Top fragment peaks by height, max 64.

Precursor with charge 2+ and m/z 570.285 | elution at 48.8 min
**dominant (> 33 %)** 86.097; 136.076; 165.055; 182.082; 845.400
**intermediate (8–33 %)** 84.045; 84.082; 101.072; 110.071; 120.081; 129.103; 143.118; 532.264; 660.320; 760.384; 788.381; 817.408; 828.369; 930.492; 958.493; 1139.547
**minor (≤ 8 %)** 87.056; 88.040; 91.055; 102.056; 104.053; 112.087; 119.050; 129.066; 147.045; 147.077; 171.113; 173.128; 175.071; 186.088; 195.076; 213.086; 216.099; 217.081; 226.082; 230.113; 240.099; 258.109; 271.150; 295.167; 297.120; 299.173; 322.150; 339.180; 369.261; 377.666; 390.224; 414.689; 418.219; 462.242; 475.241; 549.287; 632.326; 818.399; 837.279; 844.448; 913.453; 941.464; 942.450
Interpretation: RNFNQQGLY (confidence 99%)
Mods: none
Chemical formula: C50H74N16O15
Intensity explained: 73%
Cleavages seen: 7 of 8
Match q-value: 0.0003
Protein: 3-keto-steroid reductase/17-beta-hydroxysteroid dehydrogenase 7 (HSD17B7, P56937)
Species: Homo sapiens
Observed mass: 1138.555 Da
Residues the ladder does not order: R1-N2
Peak labels: [(84.045, "immonium Q-NH3"), (86.097, "immonium L/I"), (87.056, "immonium N"), (101.072, "immonium Q"), (112.087, "immonium R-NH3"), (120.081, "immonium F"), (136.076, "immonium Y"), (143.118, "internal-GL-CO"), (171.113, "internal-GL"), (182.082, "y1"), (186.088, "internal-QG"), (271.150, "b2"), (295.167, "y2"), (299.173, "internal-QGL"), (322.150, "b5-NH3++"), (390.224, "a3"), (414.689, "b7-NH3++"), (418.219, "b3"), (532.264, "b4"), (632.326, "a5"), (660.320, "b5"), (760.384, "a6"), (788.381, "b6"), (817.408, "a7"), (828.369, "b7-NH3"), (845.400, "b7"), (930.492, "a8"), (941.464, "b8-NH3"), (958.493, "b8")]

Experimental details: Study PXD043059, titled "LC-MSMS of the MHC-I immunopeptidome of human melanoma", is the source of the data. organism=Homo sapiens. Sample conditions: extract: MHC class I immunoprecipitated peptides. No protease step here; the peptides were measured undigested. Spectrometer: orbitrap.